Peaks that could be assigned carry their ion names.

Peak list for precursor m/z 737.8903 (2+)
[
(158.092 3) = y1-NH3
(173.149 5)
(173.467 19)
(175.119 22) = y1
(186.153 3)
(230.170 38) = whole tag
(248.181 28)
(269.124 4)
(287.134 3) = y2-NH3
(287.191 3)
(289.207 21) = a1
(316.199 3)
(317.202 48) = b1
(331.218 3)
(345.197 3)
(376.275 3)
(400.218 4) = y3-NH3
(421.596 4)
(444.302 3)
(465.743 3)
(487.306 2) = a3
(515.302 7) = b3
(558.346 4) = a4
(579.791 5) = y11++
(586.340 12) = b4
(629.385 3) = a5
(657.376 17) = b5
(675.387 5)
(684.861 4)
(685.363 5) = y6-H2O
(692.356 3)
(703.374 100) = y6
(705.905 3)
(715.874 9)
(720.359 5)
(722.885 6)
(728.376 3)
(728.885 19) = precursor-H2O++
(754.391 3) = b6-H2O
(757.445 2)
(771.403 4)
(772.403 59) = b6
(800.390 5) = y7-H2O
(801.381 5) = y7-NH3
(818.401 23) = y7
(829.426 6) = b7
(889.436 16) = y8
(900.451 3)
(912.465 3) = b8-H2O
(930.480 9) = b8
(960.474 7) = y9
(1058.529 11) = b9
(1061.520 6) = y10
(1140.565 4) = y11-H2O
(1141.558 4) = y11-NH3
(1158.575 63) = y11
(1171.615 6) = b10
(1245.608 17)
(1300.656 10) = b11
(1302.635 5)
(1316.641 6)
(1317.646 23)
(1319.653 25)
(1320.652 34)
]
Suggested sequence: [TMT6plex]-SPTAADGTQLER
Est. probability: 99%
Chemical formula: C58[13C]4H104N17[15N]O23 | Mass error: +2.3 ppm | Intensity explained: 70% | Cleavages seen: 11 of 11 | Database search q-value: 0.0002 | Protein's organism: Chaetomium thermophilum | Stretches of unproven order: none

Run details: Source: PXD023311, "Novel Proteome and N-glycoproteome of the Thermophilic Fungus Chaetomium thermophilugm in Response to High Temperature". Organism: Thermochaetoides thermophila. Conditions of this sample: strain: CGMCC 3.17990; material: mycelium; medium: CCM medium; time: 3 days growth; temperature: 30, 50 and 55 °C mixed in one TMT set; fraction: 15. Peptides were generated by digestion with trypsin. Fragment spectra were generated by HCD and measured on Q Exactive Plus.